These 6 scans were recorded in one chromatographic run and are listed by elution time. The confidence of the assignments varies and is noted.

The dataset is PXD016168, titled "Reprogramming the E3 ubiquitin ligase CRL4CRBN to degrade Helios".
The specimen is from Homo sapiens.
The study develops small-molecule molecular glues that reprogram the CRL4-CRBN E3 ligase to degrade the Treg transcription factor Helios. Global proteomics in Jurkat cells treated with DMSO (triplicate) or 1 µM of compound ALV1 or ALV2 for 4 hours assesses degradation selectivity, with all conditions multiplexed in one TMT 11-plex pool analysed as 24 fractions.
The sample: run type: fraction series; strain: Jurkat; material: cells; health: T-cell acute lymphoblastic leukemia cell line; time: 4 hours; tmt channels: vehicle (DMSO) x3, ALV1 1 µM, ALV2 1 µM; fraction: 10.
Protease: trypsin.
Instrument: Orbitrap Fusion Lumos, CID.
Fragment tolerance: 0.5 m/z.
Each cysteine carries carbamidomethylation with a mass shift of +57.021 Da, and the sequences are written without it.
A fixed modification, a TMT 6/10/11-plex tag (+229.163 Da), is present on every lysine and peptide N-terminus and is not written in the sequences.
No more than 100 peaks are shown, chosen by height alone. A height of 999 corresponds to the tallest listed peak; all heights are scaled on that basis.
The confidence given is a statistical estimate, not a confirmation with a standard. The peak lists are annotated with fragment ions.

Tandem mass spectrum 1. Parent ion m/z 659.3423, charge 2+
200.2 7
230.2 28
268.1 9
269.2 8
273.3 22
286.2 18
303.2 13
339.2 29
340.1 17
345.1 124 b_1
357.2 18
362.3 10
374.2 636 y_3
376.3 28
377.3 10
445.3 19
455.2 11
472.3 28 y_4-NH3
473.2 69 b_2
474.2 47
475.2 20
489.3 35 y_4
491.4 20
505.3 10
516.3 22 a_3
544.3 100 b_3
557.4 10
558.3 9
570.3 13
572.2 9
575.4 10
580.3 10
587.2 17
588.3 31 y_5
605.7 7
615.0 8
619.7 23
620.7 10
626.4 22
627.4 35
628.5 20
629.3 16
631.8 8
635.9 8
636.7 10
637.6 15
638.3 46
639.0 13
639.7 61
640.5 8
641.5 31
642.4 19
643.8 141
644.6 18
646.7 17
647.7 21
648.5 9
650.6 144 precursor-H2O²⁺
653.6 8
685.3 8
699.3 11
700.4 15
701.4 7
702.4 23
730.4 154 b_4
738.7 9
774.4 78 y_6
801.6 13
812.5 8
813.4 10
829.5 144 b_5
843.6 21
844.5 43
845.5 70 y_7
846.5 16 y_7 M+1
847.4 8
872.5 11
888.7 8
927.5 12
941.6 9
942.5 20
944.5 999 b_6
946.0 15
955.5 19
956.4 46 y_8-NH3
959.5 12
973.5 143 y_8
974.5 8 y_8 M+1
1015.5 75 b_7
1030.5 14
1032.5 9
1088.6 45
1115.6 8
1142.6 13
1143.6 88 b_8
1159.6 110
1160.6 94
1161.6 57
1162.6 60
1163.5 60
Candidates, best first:
1. DQAWVDAQR [99%]
Elemental formula: C54[13C]4H89N16[15N]O18
Error: +1.9 ppm
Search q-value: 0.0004
Source protein: E2F-associated phosphoprotein (EAPP, Q56P03)

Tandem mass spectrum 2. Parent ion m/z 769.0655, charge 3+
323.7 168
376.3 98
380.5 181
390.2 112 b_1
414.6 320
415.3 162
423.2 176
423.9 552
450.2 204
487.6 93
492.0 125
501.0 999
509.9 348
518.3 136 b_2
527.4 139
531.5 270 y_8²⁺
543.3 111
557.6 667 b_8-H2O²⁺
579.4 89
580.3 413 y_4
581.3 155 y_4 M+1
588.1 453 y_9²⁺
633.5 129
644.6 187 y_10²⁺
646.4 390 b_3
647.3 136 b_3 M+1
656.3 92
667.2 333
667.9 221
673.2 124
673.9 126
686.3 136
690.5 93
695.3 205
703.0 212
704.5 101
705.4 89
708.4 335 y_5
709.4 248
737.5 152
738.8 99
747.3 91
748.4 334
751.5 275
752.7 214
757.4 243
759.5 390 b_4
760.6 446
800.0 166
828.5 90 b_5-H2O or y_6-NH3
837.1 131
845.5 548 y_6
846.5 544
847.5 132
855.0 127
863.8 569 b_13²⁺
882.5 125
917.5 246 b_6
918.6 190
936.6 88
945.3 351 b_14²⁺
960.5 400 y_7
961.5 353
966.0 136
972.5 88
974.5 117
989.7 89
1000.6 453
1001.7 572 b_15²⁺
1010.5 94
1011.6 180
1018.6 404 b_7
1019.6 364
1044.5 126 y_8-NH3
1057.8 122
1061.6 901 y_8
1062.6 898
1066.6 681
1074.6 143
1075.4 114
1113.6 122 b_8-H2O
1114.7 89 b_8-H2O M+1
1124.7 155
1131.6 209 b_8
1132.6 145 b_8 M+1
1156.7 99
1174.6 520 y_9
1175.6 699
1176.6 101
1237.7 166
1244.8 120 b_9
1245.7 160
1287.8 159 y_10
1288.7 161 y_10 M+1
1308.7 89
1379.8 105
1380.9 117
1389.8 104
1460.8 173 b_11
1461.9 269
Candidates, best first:
1. CQQLSATILTDHQYLER [99%]
Elemental formula: C96[13C]4H162N27[15N]O32S
Error: +0.5 ppm
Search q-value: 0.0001
Source protein: Protection of telomeres protein 1 (POT1, Q9NUX5)

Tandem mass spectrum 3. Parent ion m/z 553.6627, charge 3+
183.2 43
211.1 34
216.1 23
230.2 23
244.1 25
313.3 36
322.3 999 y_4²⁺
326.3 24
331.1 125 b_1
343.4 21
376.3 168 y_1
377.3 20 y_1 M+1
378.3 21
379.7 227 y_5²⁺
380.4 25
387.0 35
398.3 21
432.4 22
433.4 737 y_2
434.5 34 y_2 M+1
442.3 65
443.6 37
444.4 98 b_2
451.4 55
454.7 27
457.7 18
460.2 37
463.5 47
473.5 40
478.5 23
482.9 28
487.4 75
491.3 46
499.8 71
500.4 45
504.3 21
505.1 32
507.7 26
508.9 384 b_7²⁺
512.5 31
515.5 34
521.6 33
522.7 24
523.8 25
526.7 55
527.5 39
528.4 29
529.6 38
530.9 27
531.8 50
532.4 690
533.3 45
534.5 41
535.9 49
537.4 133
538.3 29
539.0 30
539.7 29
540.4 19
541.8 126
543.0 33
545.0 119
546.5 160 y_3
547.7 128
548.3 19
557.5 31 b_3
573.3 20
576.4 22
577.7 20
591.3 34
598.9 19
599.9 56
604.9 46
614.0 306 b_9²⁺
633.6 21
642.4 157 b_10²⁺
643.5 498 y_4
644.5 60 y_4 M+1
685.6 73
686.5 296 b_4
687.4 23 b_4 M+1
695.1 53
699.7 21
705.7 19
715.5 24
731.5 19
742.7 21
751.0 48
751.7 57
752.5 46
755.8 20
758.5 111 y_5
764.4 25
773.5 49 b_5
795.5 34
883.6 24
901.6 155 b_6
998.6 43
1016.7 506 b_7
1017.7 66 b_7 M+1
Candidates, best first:
1. TILESQDPLGK [99%]
Elemental formula: C68[13C]8H129N15[15N]2O23
Error: +0.4 ppm
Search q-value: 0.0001
Source protein: tRNA pseudouridine synthase-like 1 (PUSL1, Q8N0Z8)

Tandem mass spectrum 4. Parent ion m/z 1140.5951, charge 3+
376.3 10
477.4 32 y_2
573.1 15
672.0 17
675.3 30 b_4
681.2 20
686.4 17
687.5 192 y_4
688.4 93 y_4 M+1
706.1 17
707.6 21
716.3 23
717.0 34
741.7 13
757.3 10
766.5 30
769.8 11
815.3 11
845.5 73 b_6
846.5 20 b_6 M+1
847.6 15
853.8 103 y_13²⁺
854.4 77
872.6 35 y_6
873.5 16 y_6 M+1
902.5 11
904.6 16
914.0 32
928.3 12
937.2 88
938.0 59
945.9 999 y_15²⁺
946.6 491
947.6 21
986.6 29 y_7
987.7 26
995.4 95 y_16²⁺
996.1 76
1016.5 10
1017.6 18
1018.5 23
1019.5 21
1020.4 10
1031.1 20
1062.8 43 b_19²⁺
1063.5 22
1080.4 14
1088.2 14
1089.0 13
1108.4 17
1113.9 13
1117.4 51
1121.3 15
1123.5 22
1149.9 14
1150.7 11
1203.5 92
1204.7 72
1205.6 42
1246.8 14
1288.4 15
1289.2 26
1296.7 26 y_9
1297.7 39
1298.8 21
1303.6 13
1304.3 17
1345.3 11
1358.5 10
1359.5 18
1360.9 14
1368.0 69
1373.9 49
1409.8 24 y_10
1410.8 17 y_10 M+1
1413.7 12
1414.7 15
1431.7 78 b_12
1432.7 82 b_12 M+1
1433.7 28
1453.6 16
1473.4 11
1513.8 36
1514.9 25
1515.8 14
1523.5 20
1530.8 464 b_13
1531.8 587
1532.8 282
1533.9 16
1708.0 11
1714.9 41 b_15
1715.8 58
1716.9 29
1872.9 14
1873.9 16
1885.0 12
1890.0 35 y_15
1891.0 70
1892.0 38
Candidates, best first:
1. M(+15.99)GQLGLGNQTDAVPSPAQIM(+15.99)YNGQPITK [99%]
Elemental formula: C142[13C]8H245N37[15N]2O47S2
Error: +0.1 ppm
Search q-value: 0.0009
Source protein: Protein RCC2 (RCC2, Q9P258)

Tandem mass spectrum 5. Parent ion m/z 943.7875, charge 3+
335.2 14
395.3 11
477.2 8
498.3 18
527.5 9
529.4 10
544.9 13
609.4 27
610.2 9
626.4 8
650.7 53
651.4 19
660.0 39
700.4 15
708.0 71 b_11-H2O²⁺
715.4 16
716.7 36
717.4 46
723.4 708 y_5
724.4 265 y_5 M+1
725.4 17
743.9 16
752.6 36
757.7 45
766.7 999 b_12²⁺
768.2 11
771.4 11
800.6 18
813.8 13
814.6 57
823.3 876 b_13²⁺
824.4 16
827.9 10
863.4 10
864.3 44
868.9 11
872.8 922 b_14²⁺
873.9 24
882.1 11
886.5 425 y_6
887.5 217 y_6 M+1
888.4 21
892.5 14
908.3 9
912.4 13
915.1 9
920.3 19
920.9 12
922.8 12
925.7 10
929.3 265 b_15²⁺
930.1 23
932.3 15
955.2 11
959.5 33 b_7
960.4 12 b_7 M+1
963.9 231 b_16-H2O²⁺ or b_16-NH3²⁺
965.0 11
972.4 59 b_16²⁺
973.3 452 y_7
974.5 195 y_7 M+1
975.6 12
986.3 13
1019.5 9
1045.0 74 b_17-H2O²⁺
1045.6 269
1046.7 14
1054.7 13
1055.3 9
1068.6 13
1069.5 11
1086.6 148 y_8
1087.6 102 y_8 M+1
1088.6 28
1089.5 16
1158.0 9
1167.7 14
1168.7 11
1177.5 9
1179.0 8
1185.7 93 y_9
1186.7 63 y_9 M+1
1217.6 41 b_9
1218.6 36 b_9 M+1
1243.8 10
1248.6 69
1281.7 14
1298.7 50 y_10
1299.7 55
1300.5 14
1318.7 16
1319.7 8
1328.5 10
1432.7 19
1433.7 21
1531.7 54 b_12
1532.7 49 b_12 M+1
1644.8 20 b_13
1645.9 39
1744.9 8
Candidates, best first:
1. ADLGEDEEETNVIVLSYPQYCR [99%]
Elemental formula: C119[13C]4H190N29[15N]O44S
Error: +1.0 ppm
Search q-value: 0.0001
Source protein: AT-rich interactive domain-containing protein 5B (ARID5B, Q14865)

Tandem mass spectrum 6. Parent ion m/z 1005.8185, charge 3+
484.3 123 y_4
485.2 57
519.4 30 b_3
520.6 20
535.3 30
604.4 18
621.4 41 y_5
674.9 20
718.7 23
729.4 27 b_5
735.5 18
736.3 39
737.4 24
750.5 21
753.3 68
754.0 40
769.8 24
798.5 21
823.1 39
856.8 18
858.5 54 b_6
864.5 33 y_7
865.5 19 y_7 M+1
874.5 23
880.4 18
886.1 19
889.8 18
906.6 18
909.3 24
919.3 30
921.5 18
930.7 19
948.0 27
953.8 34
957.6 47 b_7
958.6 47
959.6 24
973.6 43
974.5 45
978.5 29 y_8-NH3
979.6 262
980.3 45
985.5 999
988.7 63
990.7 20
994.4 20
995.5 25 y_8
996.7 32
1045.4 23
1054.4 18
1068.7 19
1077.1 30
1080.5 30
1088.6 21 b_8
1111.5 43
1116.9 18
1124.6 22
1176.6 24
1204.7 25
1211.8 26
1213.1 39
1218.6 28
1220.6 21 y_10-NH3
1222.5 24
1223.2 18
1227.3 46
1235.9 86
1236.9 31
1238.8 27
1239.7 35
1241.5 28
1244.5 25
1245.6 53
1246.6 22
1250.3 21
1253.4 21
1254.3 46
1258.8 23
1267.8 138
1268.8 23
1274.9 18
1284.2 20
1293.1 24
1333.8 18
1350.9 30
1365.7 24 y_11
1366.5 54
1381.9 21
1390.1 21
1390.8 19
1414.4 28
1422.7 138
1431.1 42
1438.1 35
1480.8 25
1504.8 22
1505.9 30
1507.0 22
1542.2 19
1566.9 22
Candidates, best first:
1. SAMPIEVMM(+15.99)NETAQQNMENHPVIR [70%]
2. SAMPIEVM(+15.99)MNETAQQNMENHPVIR [15%]
Too few site-determining ions to place the modification firmly.
Source protein: Cleavage stimulation factor subunit 1 (CSTF1, Q05048)